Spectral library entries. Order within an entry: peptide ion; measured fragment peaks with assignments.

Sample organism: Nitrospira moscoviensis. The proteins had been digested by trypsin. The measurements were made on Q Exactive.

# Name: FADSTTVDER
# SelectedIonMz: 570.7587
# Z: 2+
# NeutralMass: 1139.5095
m/z,Abund,assignment
84.081,6,
86.071,1,
86.096,11,
87.055,2,
87.079,3,
92.918,1,
110.071,2,
112.087,2,immonium R-NH3
115.050,5,
119.174,1,
120.080,100,immonium F
129.101,7,
130.086,4,
131.081,5,
147.112,5,
153.597,2,
157.060,19,
158.092,1,y1-NH3
159.076,2,int. AD-CO
175.070,16,int. DS-CO
175.118,13,y1
185.164,2,
187.070,2,int. AD
187.107,2,
187.145,1,
191.117,27,a2
203.065,12,int. DS
209.072,2,
218.148,4,
219.111,10,b2
235.106,4,
273.119,2,
286.148,4,y2-H2O
304.128,2,
304.159,28,y2
304.194,2,
305.179,5,
332.121,2,
334.137,5,b3
375.163,5,
376.215,3,
402.672,1,
403.161,2,b4-H2O
405.993,2,
416.118,1,
419.185,3,y3
451.884,5,
470.418,2,
504.525,2,
518.249,2,y4
528.271,2,
536.247,8,
619.300,5,y5
720.344,5,y6
769.356,2,
790.662,2,
791.330,9,
792.321,2,
807.382,8,y7
810.421,2,
922.403,12,y8
923.391,3,
938.382,6,
993.429,4,
END
Confidence in the match: near certain

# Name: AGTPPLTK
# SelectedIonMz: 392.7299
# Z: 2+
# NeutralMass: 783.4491
m/z,Abund,assignment
56.050,6,
70.066,63,immonium P
72.081,6,
72.468,6,
74.060,53,immonium T
84.045,36,
84.081,15,immonium K-NH3
86.097,33,immonium L/I
100.039,8,
101.071,8,a2
110.071,7,
112.087,3,
113.071,8,
120.080,100,
129.065,12,b2
129.102,18,y1-H2O
130.086,10,y1-NH3
131.081,6,
147.112,16,y1
153.102,20,
156.075,8,
159.075,8,
171.112,6,
175.118,9,
177.102,21,
181.096,16,
184.107,21,
185.092,4,
185.164,9,
202.118,4,a3
205.097,5,
210.122,5,
211.144,5,
229.651,4,y4(2+)
230.113,10,b3
230.148,7,y2-H2O
238.118,5,
242.124,10,
248.159,19,y2
276.134,6,
278.149,3,
278.177,29,y5(2+)
286.642,14,
289.161,5,
304.130,3,
308.195,6,int. PPL
312.190,8,int. PLT
315.658,6,
319.696,11,y6-H2O(2+)
328.171,6,
346.181,28,
348.206,23,y7-H2O(2+)
361.244,7,y3
409.242,5,int. TPPL
426.219,7,
427.254,11,
440.283,4,y4-H2O
458.295,38,y4
466.212,4,
475.223,10,
483.240,40,
537.335,4,y5-H2O
555.347,46,y5
572.275,7,
END
Confidence in the match: near certain

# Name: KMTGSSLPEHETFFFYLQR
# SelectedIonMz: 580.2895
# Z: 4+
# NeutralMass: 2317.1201
m/z,Abund,assignment
165.055,27,
170.060,9,
171.113,10,
173.129,16,
175.119,80,y1
181.061,9,
183.150,15,
185.129,12,
191.118,11,
195.114,9,
197.129,18,
201.124,13,
209.082,17,
212.140,17,
215.140,14,
218.152,10,
219.113,21,
221.403,11,
226.120,10,
226.155,13,
228.133,9,
237.076,25,
240.134,15,
242.150,13,
244.165,11,
249.161,18,
258.146,10,
263.139,71,
267.111,17,
267.153,12,
268.140,12,
272.176,12,
281.102,11,
283.148,16,
286.152,27,y2-NH3
303.178,54,y2
307.118,11,
309.130,9,
310.140,9,
311.141,9,
315.132,15,
416.262,100,y3
461.239,13,
485.312,15,
486.266,15,
493.208,8,int. PEHE
532.273,16,
562.303,10,y4-NH3
592.285,10,b6
594.256,10,int. PEHET
599.281,13,b11(2+)
640.802,28,b12-H2O(2+)
649.807,22,b12(2+)
705.358,16,b7
709.352,10,
723.337,9,b13(2+)
726.394,55,y5
752.411,39,
773.412,33,
807.397,9,y12(2+)
865.495,28,
873.468,9,y6
888.394,13,
931.457,14,b9
END
Confidence in the match: near certain